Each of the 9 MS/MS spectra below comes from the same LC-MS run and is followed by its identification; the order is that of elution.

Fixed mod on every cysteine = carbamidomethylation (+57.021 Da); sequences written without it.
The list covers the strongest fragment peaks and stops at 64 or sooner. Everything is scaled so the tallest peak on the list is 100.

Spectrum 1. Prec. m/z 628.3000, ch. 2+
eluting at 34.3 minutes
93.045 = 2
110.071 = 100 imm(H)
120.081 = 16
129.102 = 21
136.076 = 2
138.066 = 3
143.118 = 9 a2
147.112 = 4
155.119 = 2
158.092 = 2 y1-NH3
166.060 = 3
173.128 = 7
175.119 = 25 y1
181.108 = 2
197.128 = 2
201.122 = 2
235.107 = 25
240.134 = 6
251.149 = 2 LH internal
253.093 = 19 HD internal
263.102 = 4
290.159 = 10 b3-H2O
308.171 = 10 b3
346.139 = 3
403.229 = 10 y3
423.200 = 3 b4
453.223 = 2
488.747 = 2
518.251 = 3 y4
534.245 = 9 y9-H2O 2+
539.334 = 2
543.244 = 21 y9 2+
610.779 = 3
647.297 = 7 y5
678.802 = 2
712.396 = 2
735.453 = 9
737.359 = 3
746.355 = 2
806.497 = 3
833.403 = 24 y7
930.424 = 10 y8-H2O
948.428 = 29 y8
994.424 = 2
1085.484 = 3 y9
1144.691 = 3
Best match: GLHDSVEDIDR 99%
Molecular formula: C51H82N16O21
Matched intensity: 68%
Neutral mass: 1254.585 Da

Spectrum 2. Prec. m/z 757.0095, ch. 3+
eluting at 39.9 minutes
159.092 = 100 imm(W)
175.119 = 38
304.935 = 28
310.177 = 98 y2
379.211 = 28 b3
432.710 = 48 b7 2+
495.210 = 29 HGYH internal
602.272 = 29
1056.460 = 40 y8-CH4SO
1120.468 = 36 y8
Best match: IQHGYHQWVNEQM[Oxidation]YEYK 90%
Molecular formula: C103H141N27O30S
Matched intensity: 80%
Neutral mass: 2268.007 Da

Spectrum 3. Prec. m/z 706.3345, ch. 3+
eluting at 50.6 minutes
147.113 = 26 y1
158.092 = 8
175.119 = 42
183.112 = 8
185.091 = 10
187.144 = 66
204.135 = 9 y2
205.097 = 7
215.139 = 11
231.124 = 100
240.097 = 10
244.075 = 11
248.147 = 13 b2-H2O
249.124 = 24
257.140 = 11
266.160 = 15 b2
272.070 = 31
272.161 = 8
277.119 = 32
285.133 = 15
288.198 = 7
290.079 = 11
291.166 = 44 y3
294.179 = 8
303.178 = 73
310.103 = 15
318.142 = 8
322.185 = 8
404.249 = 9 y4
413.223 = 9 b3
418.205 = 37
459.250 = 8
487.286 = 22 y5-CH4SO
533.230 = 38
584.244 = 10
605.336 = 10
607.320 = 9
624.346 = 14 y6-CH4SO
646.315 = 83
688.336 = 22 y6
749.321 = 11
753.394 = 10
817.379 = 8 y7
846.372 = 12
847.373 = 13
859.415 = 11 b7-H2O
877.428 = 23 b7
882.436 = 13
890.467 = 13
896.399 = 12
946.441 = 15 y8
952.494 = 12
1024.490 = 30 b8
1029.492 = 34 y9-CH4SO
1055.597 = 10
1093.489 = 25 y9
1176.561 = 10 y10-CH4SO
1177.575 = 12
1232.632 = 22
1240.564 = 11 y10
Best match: KHFETSFFFEEHM[Oxidation]ISGK 99%
Molecular formula: C98H137N23O28S
Matched intensity: 29%
Neutral mass: 2115.982 Da

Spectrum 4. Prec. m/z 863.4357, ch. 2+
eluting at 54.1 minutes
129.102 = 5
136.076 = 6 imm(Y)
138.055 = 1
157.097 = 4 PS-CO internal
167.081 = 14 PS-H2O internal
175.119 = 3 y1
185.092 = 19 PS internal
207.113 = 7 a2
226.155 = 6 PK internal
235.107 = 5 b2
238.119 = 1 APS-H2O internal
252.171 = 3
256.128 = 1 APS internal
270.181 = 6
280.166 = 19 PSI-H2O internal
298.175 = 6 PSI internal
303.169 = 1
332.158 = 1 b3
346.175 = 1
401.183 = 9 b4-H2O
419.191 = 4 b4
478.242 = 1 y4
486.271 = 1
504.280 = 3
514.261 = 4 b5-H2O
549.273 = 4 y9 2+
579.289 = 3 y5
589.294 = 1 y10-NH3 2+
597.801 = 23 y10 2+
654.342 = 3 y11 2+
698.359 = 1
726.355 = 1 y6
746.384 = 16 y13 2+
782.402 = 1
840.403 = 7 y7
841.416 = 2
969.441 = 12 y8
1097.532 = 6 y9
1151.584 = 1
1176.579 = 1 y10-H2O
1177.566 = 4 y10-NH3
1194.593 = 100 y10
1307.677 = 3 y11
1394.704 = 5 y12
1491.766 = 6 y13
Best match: YAPSIPKENFTAMTR 99%
Molecular formula: C77H120N20O23S
Matched intensity: 92%
Neutral mass: 1724.857 Da

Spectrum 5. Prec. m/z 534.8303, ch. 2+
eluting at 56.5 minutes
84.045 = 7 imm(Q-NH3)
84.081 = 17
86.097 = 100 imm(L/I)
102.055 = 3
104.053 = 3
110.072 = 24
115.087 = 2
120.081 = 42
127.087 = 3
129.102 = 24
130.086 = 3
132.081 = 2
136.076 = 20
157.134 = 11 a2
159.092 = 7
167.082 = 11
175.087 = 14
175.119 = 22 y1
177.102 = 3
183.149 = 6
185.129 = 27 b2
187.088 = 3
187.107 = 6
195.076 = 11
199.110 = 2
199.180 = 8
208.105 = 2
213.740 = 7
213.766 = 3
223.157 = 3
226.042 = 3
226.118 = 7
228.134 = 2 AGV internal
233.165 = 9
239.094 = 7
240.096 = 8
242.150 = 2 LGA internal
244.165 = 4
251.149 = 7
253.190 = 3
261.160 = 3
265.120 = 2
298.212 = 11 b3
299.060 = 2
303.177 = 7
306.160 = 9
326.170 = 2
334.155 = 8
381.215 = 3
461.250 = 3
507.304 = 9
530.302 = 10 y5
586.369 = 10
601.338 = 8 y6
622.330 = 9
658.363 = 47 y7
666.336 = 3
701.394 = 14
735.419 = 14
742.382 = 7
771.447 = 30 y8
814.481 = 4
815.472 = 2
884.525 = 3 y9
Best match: LAILGAGVQAR 98%
Molecular formula: C47H85N15O13
Matched intensity: 42%
Neutral mass: 1067.646 Da

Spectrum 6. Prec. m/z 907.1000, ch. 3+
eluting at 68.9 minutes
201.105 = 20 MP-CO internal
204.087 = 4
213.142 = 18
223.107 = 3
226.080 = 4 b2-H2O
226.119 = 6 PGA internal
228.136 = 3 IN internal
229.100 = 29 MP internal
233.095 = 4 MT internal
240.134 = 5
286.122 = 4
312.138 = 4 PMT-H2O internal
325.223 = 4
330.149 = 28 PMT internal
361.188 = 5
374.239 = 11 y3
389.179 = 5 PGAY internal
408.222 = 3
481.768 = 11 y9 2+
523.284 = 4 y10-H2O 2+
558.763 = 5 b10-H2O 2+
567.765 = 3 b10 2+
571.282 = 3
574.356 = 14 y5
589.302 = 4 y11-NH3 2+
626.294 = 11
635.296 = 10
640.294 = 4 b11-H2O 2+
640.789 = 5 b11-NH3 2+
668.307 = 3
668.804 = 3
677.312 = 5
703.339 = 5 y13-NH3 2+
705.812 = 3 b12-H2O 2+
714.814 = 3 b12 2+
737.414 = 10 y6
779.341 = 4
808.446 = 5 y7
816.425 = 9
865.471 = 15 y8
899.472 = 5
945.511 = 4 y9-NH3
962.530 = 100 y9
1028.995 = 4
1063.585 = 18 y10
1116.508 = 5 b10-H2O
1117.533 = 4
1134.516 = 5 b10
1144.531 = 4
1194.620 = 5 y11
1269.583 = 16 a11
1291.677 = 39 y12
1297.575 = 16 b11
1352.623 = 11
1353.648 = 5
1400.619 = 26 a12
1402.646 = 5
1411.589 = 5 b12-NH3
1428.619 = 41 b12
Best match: ENKGDRAEFSYMPMTPGAYSINIK 90%
Molecular formula: C119H183N31O38S2
Matched intensity: 79%
Neutral mass: 2718.278 Da

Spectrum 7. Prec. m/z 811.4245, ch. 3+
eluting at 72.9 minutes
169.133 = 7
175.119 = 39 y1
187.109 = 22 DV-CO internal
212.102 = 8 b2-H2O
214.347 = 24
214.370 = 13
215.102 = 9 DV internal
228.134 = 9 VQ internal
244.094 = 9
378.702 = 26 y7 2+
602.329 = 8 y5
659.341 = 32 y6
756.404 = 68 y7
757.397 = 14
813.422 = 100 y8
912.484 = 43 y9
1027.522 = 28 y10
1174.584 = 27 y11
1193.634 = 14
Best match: QTAFVKEVVQQFDVGPGPTQTR 90%
Molecular formula: C108H170N30O34
Matched intensity: 84%
Neutral mass: 2431.252 Da

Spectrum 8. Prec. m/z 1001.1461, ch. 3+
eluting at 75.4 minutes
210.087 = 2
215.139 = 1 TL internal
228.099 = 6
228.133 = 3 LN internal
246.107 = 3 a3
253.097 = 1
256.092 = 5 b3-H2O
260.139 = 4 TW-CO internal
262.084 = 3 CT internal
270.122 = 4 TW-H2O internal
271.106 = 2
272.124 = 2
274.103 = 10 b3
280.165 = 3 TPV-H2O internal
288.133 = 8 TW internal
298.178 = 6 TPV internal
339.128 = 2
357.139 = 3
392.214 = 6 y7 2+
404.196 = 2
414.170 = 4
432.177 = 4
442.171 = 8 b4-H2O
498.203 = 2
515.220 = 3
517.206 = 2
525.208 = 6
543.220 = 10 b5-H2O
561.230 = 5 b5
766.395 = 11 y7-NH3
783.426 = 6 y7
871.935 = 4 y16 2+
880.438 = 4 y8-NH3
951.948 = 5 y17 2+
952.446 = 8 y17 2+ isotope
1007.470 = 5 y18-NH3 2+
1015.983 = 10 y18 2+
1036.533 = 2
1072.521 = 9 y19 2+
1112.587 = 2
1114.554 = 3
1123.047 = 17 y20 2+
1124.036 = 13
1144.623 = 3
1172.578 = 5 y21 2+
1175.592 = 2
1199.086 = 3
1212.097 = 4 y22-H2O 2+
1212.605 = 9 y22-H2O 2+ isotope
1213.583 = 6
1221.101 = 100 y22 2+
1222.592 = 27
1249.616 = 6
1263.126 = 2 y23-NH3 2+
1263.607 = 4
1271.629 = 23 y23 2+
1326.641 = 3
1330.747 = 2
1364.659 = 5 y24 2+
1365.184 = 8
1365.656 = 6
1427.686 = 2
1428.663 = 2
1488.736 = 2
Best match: DGTWTPVTLQCTELTCGALNPPSNGRR 90%
Molecular formula: C125H201N39O43S2
Matched intensity: 70%
Neutral mass: 3000.416 Da

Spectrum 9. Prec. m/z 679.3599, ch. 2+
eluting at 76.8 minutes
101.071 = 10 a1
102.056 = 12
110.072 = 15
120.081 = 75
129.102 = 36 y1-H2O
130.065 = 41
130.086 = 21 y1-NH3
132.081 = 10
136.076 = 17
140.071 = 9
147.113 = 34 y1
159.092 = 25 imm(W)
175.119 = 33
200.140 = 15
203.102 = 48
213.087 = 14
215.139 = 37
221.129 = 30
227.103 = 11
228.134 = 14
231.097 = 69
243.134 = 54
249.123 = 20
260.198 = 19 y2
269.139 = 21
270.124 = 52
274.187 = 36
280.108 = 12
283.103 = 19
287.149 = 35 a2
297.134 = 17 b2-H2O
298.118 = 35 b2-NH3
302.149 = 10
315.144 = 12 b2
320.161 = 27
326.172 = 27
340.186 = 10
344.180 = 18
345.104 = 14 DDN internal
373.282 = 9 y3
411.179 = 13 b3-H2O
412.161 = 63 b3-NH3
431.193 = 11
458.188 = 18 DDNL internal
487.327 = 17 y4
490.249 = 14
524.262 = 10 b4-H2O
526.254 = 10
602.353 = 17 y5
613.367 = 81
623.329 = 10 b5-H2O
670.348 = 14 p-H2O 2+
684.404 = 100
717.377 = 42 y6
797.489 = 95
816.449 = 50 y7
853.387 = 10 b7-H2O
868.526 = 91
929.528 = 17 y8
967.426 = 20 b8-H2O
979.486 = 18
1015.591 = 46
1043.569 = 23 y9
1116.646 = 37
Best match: QWNLVDDNLLK 99%
Molecular formula: C61H96N16O19
Matched intensity: 32%
Neutral mass: 1356.705 Da

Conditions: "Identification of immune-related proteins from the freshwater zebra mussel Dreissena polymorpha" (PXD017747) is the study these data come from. The analysed material came from Dreissena polymorpha. The proteins were cleaved with trypsin. Spectra from Q Exactive HF.